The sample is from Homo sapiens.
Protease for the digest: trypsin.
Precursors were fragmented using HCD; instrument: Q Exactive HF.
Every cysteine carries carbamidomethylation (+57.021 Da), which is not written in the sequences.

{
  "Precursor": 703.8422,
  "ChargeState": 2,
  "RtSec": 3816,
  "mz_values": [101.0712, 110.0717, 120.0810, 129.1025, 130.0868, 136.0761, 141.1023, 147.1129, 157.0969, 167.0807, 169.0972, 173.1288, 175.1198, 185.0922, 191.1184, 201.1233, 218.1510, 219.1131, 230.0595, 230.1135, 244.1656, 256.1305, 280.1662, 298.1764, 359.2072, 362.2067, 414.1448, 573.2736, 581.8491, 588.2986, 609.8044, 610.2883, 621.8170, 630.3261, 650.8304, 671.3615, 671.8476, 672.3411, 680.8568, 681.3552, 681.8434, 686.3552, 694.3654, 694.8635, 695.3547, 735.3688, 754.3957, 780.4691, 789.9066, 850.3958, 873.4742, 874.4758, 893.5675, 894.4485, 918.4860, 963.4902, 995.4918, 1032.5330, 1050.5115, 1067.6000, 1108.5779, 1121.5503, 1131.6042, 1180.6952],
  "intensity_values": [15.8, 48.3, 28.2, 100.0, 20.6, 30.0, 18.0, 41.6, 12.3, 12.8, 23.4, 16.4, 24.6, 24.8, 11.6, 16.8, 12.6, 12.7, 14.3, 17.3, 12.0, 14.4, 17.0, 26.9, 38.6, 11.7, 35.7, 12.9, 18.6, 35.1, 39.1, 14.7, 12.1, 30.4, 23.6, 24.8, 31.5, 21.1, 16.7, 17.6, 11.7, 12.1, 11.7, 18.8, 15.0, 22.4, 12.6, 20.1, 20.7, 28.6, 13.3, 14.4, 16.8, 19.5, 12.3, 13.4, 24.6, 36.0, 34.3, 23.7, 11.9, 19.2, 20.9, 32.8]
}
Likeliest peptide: TSPASLDFPESQK
Chance of being right: 99%
Lower-ranked matches: none
PTMs: none; Calculated monoisotopic mass: 1405.6725 Da; Explained intensity: 29%; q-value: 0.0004; Organism: Homo sapiens; Neutral mass: 1405.670 Da; Residues the ladder does not order: T1-S2, S5-L6, P9-E10, S11-Q12
Fragment assignments: imm. Q at 101.0712, imm. F at 120.0810, y1-H2O at 129.1025, y1-NH3 at 130.0868, y1 at 147.1129, int SPA at 256.1305, y3 at 362.2067, y5 at 588.2986, y11²⁺ at 609.8044, y6 at 735.3688, y7 at 850.3958, y9 at 1050.5115, y10 at 1121.5503